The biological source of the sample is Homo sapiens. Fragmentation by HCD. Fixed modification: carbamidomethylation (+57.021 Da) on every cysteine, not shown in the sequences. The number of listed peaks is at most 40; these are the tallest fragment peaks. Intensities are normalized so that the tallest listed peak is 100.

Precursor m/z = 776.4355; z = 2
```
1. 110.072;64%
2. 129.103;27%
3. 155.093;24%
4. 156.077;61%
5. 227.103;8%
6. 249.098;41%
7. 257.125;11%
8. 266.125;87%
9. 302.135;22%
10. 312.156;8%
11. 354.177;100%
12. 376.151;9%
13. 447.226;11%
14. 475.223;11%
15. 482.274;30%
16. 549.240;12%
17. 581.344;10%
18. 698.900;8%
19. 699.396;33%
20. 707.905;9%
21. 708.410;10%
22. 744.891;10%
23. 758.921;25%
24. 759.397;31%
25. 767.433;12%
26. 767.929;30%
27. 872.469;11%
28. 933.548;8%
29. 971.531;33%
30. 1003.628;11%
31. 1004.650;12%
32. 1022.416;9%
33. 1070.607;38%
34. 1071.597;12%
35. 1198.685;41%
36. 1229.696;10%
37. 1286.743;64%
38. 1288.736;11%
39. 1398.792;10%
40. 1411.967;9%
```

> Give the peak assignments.
156.08 (y1 +H), 257.13 (y2 +T), 354.18 (y3 +P), 482.27 (y4 +K), 581.34 (y5 +V), 1003.63 (y9), 1286.74 (y12 +GPE), 707.91 (y13++ +Q), 266.13 (b2 +HQ), 549.24 (b5 +GPE), 872.47 (b8 +PLL), 971.53 (b9 +V), 1070.61 (b10 +V), 1198.69 (b11 +K), 698.90 (b13++ +PT), 699.40 (y13-NH3++), 249.10 (b2-NH3), 767.43 (parent-H2O++), 767.93 (parent-NH3++), 227.10 (int PE), 110.07 (immonium H), 708.41 (y13++ M+1)

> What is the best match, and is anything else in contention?
HQGPEPLLVVKPTH
Certainty: almost certain

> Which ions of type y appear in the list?
y1, y2, y3, y4, y5, y9, y12 and y13.

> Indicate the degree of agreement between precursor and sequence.
Referenced to the computed m/z of 776.4357, the error is -0.3 ppm.

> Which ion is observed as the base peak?
The identity of the m/z 354.177 peak is y3: the last 3 residues (PTH), charge 1+.

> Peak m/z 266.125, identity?
Peak m/z 266.125 -> b2: the first 2 residues (HQ), charge 1+.